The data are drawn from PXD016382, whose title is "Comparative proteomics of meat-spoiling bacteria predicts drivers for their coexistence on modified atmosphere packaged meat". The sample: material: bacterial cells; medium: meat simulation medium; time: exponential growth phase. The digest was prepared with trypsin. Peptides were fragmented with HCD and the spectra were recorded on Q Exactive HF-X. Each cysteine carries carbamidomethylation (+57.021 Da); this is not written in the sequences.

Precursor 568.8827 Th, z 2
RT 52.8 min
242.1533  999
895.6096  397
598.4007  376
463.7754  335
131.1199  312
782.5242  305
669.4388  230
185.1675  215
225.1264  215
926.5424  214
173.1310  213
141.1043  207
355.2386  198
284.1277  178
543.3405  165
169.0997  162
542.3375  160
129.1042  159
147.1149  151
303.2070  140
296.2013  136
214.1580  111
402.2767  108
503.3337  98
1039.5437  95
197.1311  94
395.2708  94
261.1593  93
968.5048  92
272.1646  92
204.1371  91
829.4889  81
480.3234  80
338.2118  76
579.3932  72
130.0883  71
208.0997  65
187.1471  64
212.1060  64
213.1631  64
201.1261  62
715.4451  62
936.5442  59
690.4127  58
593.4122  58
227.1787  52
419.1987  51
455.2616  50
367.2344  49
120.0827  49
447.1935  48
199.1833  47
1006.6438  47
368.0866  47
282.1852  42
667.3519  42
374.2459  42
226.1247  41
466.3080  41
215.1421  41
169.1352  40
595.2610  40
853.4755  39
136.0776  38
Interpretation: IQILAPVVVGK
Reliability: 50%
Other contenders: LQILAPVVVGK, probability 50%
Fragment matches for the leading candidate: b2 (242.1533) | y9 (895.6096) | y6 (598.4007) | y8 (782.5242) | y7 (669.4388) | b2-NH3 (225.1264) | internal AP-CO (141.1043) | b3 (355.2386) | internal AP (169.0997) | y1-H2O (129.1042) | y1 (147.1149) | y3 (303.2070) | internal PVV (296.2013) | a2 (214.1580) | y4 (402.2767) | internal PV (197.1311) | internal ILAP (395.2708) | y2 (204.1371) | b3-NH3 (338.2118) | y1-NH3 (130.0883) | internal IL (227.1787) | internal IL-CO (199.1833) | y10-NH3 (1006.6438) | internal LAP (282.1852) | internal PV-CO (169.1352)